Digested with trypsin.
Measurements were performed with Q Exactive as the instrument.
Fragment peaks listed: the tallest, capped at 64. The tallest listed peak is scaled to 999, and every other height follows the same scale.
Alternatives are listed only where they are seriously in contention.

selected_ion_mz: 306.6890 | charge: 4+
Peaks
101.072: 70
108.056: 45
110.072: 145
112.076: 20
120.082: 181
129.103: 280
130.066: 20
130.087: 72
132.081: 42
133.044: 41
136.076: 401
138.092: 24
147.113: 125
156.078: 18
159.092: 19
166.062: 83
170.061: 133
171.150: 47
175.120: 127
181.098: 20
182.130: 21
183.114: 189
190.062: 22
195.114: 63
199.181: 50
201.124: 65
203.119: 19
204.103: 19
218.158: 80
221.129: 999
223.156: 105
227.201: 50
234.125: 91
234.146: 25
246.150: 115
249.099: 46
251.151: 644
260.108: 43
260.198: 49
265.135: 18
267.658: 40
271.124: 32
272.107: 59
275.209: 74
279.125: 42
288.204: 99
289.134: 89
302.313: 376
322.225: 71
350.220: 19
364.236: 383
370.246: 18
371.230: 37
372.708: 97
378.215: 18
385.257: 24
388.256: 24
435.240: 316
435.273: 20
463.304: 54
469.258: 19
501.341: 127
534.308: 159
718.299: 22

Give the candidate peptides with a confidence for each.
LHIVQVVC(cam)KK, confident, 99%

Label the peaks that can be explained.
147.113 = y1, 275.209 = y2, 435.240 = y3, 534.308 = y4, 267.658 = y4^2+, 251.151 = b2, 364.236 = b3, 463.304 = b4, 129.103 = y1-H2O, 130.087 = y1-NH3, 372.708 = y6-NH3^2+, 223.156 = a2, 350.220 = internal HIV, 101.072 = imm(Q), 110.072 = imm(H), 133.044 = imm(C(cam))